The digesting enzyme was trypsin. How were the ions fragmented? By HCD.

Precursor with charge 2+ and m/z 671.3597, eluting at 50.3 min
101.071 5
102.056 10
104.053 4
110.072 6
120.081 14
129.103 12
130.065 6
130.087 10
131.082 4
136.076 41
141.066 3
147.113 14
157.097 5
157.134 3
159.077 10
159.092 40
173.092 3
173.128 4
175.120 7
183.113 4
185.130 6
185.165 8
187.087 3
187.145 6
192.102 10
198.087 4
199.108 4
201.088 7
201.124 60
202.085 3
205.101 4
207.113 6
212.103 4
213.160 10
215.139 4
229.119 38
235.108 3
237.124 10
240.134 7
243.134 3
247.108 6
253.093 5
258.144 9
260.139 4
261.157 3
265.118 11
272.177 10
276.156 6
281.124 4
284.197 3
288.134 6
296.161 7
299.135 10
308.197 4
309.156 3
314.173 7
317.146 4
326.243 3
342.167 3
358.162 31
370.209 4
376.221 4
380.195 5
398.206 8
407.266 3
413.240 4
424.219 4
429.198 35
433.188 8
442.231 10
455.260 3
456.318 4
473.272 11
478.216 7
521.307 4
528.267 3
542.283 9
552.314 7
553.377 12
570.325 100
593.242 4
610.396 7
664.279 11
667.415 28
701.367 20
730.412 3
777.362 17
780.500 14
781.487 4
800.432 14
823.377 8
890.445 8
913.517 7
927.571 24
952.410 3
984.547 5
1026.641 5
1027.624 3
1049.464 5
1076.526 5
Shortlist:
1. DLEAIVMPPTQK (confidence 99%)
Modifications: none | Theoretical neutral mass: 1340.7010 Da | Share of listed intensity explained: 44% | Cleavages seen: 9 of 11
Peak labels:
ion	m/z
y1	147.113
y3	376.221
y4	473.272
y5	570.325
y6	701.367
y7	800.432
y8	913.517
y9	984.547
b2	229.119
b3	358.162
b4	429.198
b5	542.283
y1-H2O	129.103
y1-NH3	130.087
y2-NH3	258.144
y4-H2O	455.260
y5-H2O	552.314
a2	201.124
int. AIV	284.197
int. PPT	296.161
int. LEA	314.173
int. EAIV	413.240
int. PPTQ	424.219
immonium Q	101.071
immonium E	102.056
immonium M	104.053
Apparently also in the isolation window: YTWILADSDEK (2+, m/z 670.82): b2 265.118, y2 276.156, y4 478.216, y5 593.242, y6 664.279, y7 777.362, y8 890.445, y9 1076.526